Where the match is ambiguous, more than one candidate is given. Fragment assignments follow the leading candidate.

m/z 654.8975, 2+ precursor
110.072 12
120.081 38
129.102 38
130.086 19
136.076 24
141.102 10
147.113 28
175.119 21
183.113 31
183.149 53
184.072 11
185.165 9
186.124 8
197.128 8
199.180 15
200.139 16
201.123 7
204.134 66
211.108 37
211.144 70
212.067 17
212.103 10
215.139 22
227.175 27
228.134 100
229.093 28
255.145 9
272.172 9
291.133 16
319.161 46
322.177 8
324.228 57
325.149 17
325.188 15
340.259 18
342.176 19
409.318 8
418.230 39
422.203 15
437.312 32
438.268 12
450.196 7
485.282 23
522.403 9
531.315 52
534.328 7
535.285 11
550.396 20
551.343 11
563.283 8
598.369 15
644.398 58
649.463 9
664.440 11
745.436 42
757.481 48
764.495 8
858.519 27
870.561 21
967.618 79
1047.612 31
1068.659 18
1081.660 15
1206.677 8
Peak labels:
129.10,y1-H2O
130.09,y1-NH3
147.11,y1
183.15,PL-CO internal
186.12,y2-H2O
199.18,LL-CO internal
200.14,a2
204.13,y2
211.11,b2-NH3
211.14,PL internal
212.10,NP internal
227.18,LL internal
228.13,b2
229.09,NN internal
319.16,y3
324.23,PLL internal
325.15,b3-NH3
325.19,NPL internal
340.26,LLL internal
342.18,b3
418.23,y4
422.20,b4-NH3
437.31,PLLL internal
438.27,NPLL internal
531.32,y5
535.29,b5-NH3
550.40,PLLLL internal
644.40,y6
649.46,PLLLLV internal
757.48,y7
870.56,y8
967.62,y9
1081.66,y10
Likeliest peptide: INNPLLLLVN[+0.9840]GK, confident, 99%
Share of listed intensity explained: 69%

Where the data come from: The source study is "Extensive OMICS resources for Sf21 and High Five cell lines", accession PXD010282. Organisms in this study: Spodoptera frugiperda and Trichoplusia ni. Protease used: trypsin. The peak lists were processed by MaxQuant, which moves fragments of known charge to their 1+ m/z.